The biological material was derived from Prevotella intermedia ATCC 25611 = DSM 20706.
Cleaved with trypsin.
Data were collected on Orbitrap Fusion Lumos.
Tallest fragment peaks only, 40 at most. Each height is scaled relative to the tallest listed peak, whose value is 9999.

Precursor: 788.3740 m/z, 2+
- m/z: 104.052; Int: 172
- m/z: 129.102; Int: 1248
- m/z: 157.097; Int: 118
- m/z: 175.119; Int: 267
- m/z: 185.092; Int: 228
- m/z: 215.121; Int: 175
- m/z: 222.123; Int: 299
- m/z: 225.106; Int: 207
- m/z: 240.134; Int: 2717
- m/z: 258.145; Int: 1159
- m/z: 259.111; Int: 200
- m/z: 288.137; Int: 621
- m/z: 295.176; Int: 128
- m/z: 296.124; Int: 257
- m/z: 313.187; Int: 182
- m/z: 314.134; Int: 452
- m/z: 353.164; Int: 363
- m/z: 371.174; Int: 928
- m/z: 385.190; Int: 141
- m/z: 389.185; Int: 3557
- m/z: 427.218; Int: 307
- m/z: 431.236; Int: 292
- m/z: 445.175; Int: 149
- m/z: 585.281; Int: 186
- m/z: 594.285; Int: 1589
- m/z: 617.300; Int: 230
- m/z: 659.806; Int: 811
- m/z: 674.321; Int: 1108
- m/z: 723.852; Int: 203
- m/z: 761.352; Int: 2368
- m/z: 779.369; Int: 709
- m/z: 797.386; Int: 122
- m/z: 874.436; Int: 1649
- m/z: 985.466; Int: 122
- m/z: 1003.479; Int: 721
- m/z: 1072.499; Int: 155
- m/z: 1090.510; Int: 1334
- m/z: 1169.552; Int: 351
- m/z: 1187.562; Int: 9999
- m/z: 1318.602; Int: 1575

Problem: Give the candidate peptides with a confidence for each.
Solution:
  EKMPSELSGGEQQR | confident

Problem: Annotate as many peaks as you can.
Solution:
175.12 y1+
431.24 y3+
617.30 y5+
674.32 y6+
761.35 y7+
874.44 y8+
1003.48 y9+
1090.51 y10+
1187.56 y11+
594.29 y11++
1318.60 y12+
659.81 y12++
723.85 y13++
258.15 b2+
389.19 b3+
985.47 y9-H2O+
1072.50 y10-H2O+
1169.55 y11-H2O+
585.28 y11-H2O++
240.13 b2-H2O+
371.17 b3-H2O+
797.39 b7-H2O+
779.37 precursor-H2O++
157.10 int(PS-CO)
185.09 int(PS)
296.12 int(PSE-H2O)
314.13 int(PSE)
427.22 int(PSEL)
445.18 int(MPSE)
104.05 Imm-M

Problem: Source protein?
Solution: Phosphonate ABC transporter ATP-binding protein (CLI71_02560, A0A2A6EJM5), residues 136 to 149 (shared; other genes: 4).

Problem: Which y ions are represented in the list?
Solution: y1, y3, y5, y6, y7, y8, y9, y10, y11, y12 and y13.

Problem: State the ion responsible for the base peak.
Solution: The signal at m/z 1187.562 is annotated y11+: the last 11 residues (PSELSGGEQQR), charge 1+.

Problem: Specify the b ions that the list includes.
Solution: b2 and b3.